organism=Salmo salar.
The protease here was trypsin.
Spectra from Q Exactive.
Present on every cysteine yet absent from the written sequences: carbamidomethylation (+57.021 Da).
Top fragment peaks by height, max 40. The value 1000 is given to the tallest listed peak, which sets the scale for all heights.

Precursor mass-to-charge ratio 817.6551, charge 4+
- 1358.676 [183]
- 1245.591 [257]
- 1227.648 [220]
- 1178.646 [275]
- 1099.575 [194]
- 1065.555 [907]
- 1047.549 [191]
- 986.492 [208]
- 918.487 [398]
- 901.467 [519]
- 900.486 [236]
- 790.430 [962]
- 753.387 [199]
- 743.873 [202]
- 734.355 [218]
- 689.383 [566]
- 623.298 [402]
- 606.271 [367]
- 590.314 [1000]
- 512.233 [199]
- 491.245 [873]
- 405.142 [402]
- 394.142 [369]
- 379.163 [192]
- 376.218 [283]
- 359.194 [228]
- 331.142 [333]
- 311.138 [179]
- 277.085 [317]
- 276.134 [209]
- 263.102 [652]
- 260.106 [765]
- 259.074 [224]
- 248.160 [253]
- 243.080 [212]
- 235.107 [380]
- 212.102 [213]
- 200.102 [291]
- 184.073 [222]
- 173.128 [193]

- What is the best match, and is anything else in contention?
  MQAQFKPLADDLQAQM(ox)EQLFQTVVDQTK [secure, 99%]

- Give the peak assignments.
  200.102 [int(QA)]; 243.080 [b2-NH3]; 248.160 [y2]; 259.074 [int(M(ox)E-H2O)]; 260.106 [b2]; 276.134 [int(QF)]; 277.085 [int(M(ox)E)]; 331.142 [b3]; 359.194 [y3-NH3]; 376.218 [y3]; 405.142 [int(QM(ox)E)]; 491.245 [y4]; 512.233 [int(PLADD)]; 590.314 [y5]; 606.271 [b5]; 623.298 [b11²⁺]; 689.383 [y6]; 743.873 [b13²⁺]; 790.430 [y7]; 901.467 [y8-NH3]; 918.487 [y8]; 1047.549 [y9-H2O]; 1065.555 [y9]; 1178.646 [y10]; 1245.591 [b11]; 1358.676 [b12]

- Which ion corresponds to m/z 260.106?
  The ion at m/z 260.106 is b2, corresponding to the first 2 residues (MQ), charge 1+.

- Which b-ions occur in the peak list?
  b2, b3, b5, b11, b12 and b13.